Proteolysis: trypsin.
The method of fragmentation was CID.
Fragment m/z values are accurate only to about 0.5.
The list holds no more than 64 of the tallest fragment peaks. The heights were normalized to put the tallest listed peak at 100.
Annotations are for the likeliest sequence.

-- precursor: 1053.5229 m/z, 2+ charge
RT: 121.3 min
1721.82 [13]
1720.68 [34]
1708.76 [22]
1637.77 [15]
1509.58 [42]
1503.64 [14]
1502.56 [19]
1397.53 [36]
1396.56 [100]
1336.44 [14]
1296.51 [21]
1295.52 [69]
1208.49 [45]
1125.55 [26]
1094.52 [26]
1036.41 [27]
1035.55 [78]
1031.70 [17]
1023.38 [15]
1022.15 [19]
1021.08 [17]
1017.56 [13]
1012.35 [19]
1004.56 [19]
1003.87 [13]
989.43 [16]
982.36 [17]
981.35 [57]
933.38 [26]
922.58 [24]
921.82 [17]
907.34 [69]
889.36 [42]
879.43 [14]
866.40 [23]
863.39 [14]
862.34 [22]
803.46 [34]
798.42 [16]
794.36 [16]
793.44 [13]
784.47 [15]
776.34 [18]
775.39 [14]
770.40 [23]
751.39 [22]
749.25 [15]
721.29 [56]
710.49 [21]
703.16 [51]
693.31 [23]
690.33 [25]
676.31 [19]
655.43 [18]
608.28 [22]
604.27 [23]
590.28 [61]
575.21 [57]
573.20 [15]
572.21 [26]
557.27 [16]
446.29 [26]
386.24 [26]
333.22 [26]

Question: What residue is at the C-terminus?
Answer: Arginine (R).

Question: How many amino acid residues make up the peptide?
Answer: It contains 20 residues.

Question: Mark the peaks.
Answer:
604.27	y5+
751.39	y6+
866.40	y7+
981.35	y8+
1094.52	y9+
1208.49	y10+
1295.52	y11+
1396.56	y12+
1509.58	y13+
1637.77	y14+
1708.76	y15+
1003.87	y19++
710.49	b8+
1012.35	b11+
1125.55	b12+
1502.56	b15+
693.31	b8-NH3+
793.44	b9-H2O+
794.36	b9-NH3+
982.36	y8+ iso1
1296.51	y11+ iso1
1397.53	y12+ iso1
1503.64	b15+ iso1

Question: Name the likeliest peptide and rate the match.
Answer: VGAAVAQITSNIDDFSQDVR (0.99)

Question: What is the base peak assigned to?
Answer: The peak at m/z 1396.56 belongs to y12+, i.e. the last 12 residues (TSNIDDFSQDVR), charge 1+.

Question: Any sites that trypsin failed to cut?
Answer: Zero missed sites.